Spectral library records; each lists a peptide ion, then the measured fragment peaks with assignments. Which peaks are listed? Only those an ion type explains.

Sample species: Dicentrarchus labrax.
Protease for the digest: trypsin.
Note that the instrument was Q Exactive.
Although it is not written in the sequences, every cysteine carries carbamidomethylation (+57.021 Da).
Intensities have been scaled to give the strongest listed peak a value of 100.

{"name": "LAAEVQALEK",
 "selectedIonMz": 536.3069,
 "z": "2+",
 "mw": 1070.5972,
 "masses": [84.045,84.082,86.097,101.072,102.056,115.087,129.103,130.087,143.082,147.113,157.134,173.092,185.129,200.140,201.087,228.134,229.119,256.166,276.156,389.238,460.277,687.403,816.441,887.480,958.517],
 "heights": [10,9,100,5,3,3,14,5,3,10,37,5,27,2,8,3,3,3,3,3,5,8,4,7,3],
 "annotation": ["E-H2O immonium","K-NH3 immonium","L/I immonium","Q immonium","E immonium","AA-CO internal","y1-H2O","y1-NH3","AA internal","y1","a2","AE-CO internal","b2","VQ-CO internal","AE internal","VQ internal","EV internal","b3","y2","y3","y4","y6","y7","y8","y9"]}
Probability correct: 0.99

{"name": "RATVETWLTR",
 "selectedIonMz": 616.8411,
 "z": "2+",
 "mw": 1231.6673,
 "masses": [86.097,112.087,157.108,158.093,159.092,175.119,215.139,259.140,557.305,607.836,608.327,640.342,658.351,676.374,827.401,844.428,929.519,957.511,1005.532,1058.563,1076.573],
 "heights": [52,25,29,13,39,82,12,21,21,23,100,9,27,20,9,30,9,21,16,11,27],
 "annotation": ["L/I immonium","R-NH3 immonium","y1-H2O","y1-NH3","W immonium","y1","LT internal","y2-NH3","b5","precursor-H2O 2+","precursor-NH3 2+","b6-H2O","b6","y5","b7-NH3","b7","a8","b8","y8","b9","y9"]}
Probability correct: 0.99

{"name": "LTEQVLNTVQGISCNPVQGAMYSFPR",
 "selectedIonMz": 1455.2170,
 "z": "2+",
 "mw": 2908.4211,
 "masses": [215.139,228.134,240.098,255.145,258.109,272.172,311.171,326.171,329.183,339.167,341.219,357.177,359.156,419.240,454.229,458.225,472.239,506.272,543.313,553.298,571.308,666.382,669.334,684.392,781.410,800.374,871.412,881.472,882.464,899.486,928.434,980.541,981.531,998.552,1056.493,1183.633,1252.615,1366.656,1526.695,1527.698,1613.721,1726.800,1783.822,1894.856,1911.888,2010.963,2112.004,2113.004,2226.031,2339.136,2340.128],
 "heights": [7,15,13,12,12,51,12,8,6,7,7,8,19,19,7,17,23,43,12,16,37,9,31,16,7,34,11,11,10,8,71,8,12,6,33,8,63,26,13,16,100,12,56,17,52,20,10,24,19,8,16],
 "annotation": ["b2","QV internal","EQ-H2O internal","y2-NH3","EQ internal","y2","NPV internal","b3-H2O","LNT internal","EQV-H2O internal","QVL internal","EQV internal","TEQ internal","y3","b4-H2O","TEQV internal","b4","y4","a5","b5-H2O","b5","b6-H2O","y5","b6","b7-NH3","y6","y7","b8-H2O","b8-NH3","b8","y8","b9-H2O","b9-NH3","b9","y9","b11","y11","y12","y13","y13 isotope","y14","y15","y16","y17-NH3","y17","y18","y19","y19 isotope","y20","y21","y21 isotope"]}
Probability correct: 0.99

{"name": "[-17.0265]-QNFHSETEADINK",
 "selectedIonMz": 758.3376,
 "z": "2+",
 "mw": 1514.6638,
 "masses": [110.072,129.103,130.087,147.113,244.129,261.156,374.239,482.215,510.210,579.230,726.283,956.380,1006.467,1009.404,1142.435,1255.520],
 "heights": [82,100,40,77,38,100,31,66,59,24,29,39,28,22,97,26],
 "annotation": ["H immonium","y1-H2O","y1-NH3","y1","y2-NH3","y2","y3","a4","b4","b5-H2O","b6","b8","y9","b9-H2O","b10","b11"]}
Probability correct: 0.99